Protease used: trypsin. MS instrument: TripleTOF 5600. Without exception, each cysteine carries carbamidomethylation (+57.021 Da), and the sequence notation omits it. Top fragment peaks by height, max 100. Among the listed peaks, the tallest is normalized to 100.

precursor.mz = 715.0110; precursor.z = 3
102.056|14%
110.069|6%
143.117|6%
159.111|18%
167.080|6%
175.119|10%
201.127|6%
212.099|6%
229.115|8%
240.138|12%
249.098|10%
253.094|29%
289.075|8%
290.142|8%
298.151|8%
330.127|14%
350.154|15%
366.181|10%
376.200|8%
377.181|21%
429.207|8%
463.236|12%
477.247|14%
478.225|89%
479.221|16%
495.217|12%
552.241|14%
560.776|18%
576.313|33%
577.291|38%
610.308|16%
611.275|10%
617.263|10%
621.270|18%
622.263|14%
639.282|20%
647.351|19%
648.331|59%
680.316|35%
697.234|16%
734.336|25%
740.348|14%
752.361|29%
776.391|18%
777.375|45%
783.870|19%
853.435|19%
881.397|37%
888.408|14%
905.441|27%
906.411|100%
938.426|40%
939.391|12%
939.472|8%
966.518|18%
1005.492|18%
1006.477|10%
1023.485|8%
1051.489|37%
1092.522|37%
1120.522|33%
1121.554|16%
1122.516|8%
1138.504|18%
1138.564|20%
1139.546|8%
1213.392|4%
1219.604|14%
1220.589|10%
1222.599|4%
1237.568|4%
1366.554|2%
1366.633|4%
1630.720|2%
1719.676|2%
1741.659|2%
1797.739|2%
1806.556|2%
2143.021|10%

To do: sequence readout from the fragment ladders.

The precursor's neutral mass is 2142.011 Da, given m/z 715.0110 and charge 3+.

y ladder (C-terminus first), start = water + proton (19.018):
y1 175.119: +156.101 = R
y2 290.142: +115.023 = a gap consistent with D
y3 377.181: +87.039 = S
y4 478.225: +101.044 = T
y5 577.291: +99.066 = V
y6 648.331: +71.040 = A
y7 777.375: +129.044 = E
y8 906.411: +129.036 = E
y9 1005.492: +99.081 = V
y10 1092.522: +87.030 = S
Last y ion to MH+: 1050.50 = an unassigned stretch

Beginning at a proton (1.007), read the b ions from the N-terminus:
b2 253.094: +252.087 = a mass that would fit D + H
b3 366.181: +113.087 = L/I
b4 495.217: +129.036 = E
b5 552.241: +57.024 = G
b6 639.282: +87.041 = S
b7 752.361: +113.079 = L/I
b8 881.397: +129.036 = E
b9 938.426: +57.029 = G
b? 1366.633: +428.207 = an unassigned stretch

The complement of y 1092.522 lies 113.08 from b 938.426: L/I

These steps get as far as <252.087>LEGSLEGLSVEEAVTS<115.023>R, leaving the gaps open. L is written for L/I.

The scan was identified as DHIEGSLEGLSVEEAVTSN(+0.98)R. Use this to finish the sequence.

DH accounts for the 252.087 gap (calc. 252.086).
N(+0.98) accounts for the 115.023 gap (calc. 115.027).
The whole peptide comes to 2142.008 Da, against 2142.011 measured.

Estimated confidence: firm
Peak assignments:
  175.119 y1 +R
  290.142 y2 +N(+0.98)
  377.181 y3 +S
  478.225 y4 +T
  577.291 y5 +V
  648.331 y6 +A
  777.375 y7 +E
  906.411 y8 +E
  1005.492 y9 +V
  1092.522 y10 +S
  253.094 b2 +DH
  366.181 b3 +I
  495.217 b4 +E
  552.241 b5 +G
  639.282 b6 +S
  752.361 b7 +L
  881.397 b8 +E
  938.426 b9 +G
  1051.489 b10 +L
  1366.633 b13 +SVE
  783.870 b15²⁺ +EA
  888.408 y8-H2O
  621.270 b6-H2O
  734.336 b7-H2O
  1120.522 b11-H2O
  560.776 b11-H2O²⁺
  1219.604 b12-H2O
  610.308 b12-H2O²⁺
  611.275 a6
  2143.021 p
  330.127 int(EEA)
  102.056 immonium E
  110.069 immonium H